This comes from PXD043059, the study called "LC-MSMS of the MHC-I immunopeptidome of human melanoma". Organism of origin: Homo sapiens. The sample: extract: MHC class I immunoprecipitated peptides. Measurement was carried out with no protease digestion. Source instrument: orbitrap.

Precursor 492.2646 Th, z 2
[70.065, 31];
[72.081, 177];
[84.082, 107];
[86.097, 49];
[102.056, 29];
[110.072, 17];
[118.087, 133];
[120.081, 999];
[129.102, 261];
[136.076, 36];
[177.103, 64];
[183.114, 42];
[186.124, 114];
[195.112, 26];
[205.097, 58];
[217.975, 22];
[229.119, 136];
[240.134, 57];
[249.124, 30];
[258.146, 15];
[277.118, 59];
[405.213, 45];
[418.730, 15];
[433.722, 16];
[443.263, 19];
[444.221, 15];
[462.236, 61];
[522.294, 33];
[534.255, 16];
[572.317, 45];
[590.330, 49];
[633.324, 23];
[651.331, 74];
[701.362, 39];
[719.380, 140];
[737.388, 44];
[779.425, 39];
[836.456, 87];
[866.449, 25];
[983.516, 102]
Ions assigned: y1 +V at 118.09, y4 +KFE at 522.29, y5 +E at 651.33, y6 +K at 779.43, y7 +G at 836.46, y7++ at 418.73, b2 +FG at 205.10, b4 +KE at 462.24, b5 +K at 590.33, b6 +F at 737.39, b7 +E at 866.45, b7++ at 433.72, y2-H2O at 229.12, y5-H2O at 633.32, b4-H2O at 444.22, b5-H2O at 572.32, b6-H2O at 719.38, a2 at 177.10, prec at 983.52, internal GK at 186.12, internal KE-H2O at 240.13, internal FE-CO at 249.12, internal KE at 258.15, internal FE at 277.12, internal EKF at 405.21, internal GKEK at 443.26, internal EKFE at 534.26, immonium V at 72.08, immonium K-NH3 at 84.08, immonium E at 102.06, immonium F at 120.08
Ranking: {"FGKEKFEV": 0.99}
Chemical formula: C47H70N10O13; Mass error: +2.3 ppm; Share of listed intensity explained: 84%; Bond coverage: 7 of 7; Protein match: Deoxyuridine 5'-triphosphate nucleotidohydrolase, mitochondrial (DUT, P33316); Organism: Homo sapiens; Precursor neutral mass: 982.515 Da; Order not fixed by the main ion series: none